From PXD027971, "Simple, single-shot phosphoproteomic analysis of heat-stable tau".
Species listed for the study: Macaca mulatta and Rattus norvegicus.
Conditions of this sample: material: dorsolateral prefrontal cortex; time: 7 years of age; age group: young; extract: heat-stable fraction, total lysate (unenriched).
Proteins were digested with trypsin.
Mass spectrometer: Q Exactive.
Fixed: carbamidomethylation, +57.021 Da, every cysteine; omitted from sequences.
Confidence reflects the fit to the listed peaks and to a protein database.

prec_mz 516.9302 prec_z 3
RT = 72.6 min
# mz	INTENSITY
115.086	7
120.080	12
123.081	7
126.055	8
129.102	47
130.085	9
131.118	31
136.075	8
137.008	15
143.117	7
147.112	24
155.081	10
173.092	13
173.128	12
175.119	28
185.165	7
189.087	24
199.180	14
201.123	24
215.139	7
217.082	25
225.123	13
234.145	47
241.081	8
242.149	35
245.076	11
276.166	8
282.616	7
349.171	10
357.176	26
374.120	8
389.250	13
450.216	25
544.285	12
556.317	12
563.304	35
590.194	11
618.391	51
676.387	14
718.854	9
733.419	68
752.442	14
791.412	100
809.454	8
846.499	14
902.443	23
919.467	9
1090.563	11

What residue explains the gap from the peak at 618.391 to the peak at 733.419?
The spacing comes out at 115.028. That corresponds to aspartate (D), residue mass 115.027.

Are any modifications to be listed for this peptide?
No, none to report.

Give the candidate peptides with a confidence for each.
ISEEDELDTKLTR - 0.99

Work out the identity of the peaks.
173.128 (a2), 175.119 (y1), 201.123 (b2), 276.166 (y2), 374.120 (EED internal), 389.250 (y3), 618.391 (y5), 733.419 (y6), 846.499 (y7), 1090.563 (y9)

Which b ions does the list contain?
b2.

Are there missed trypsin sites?
1 left uncut: after K10.